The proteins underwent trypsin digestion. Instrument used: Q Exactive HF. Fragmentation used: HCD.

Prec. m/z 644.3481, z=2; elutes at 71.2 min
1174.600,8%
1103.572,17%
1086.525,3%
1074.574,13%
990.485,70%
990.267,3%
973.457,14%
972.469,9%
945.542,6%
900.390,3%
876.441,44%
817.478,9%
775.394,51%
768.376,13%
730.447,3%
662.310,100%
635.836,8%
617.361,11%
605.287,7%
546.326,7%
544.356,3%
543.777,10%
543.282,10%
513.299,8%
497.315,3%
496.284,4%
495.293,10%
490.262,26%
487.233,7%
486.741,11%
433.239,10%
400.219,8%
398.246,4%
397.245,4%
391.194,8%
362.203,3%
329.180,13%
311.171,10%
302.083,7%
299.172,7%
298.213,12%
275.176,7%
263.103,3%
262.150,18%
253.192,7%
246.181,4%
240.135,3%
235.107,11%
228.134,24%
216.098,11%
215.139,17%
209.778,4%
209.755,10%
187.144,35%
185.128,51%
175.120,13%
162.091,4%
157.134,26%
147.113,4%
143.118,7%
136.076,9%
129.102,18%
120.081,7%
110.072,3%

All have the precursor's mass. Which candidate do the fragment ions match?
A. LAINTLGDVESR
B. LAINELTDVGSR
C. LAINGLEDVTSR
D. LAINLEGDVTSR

It is A, LAINTLGDVESR.

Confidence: 99%
Fragment matches: 157.13 = a2, 175.12 = y1, 185.13 = b2, 187.14 = internal-TL-CO, 215.14 = internal-TL, 216.10 = internal-NT, 228.13 = internal-IN, 262.15 = y2, 298.21 = b3, 299.17 = internal-AIN, 311.17 = internal-INT-H2O, 329.18 = internal-INT, 391.19 = y3, 400.22 = internal-AINT, 486.74 = y9-H2O^2, 487.23 = y9-NH3^2, 490.26 = y4, 495.29 = b5-H2O, 513.30 = b5, 543.28 = y10-H2O^2, 543.78 = y10-NH3^2, 605.29 = y5, 635.84 = precursor-NH3^2, 662.31 = y6, 775.39 = y7, 876.44 = y8, 972.47 = y9-H2O, 973.46 = y9-NH3, 990.49 = y9, 1103.57 = y10, 1174.60 = y11